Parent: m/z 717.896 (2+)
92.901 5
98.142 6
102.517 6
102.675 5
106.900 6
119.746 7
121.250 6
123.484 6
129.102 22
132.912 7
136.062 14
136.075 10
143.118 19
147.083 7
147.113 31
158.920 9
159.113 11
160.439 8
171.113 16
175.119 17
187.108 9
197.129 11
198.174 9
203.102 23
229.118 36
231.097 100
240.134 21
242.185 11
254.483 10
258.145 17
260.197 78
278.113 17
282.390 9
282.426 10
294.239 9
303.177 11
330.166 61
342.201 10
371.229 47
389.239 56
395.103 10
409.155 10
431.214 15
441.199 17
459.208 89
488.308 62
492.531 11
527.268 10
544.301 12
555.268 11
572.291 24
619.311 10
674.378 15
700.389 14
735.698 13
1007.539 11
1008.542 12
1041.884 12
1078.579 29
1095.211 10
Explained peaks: 129.102: y1-H2O+ | 147.113: y1+ | 242.185: b2+ | 260.197: y2+ | 342.201: int(VEI) | 371.229: y3-H2O+ | 389.239: y3+ | 488.308: y4+ | 1078.579: y9+
Leading candidate: KIN(deam)NFKNSVEIK (likely)
Neutral mass: 1433.777 Da

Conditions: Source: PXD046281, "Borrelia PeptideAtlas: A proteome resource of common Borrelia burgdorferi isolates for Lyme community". Taxonomy: Borreliella burgdorferi. The sample: run type: fraction series; strain: B31-5A4; extract: total proteome, high pH reversed-phase fractionation; fraction: fraction 1.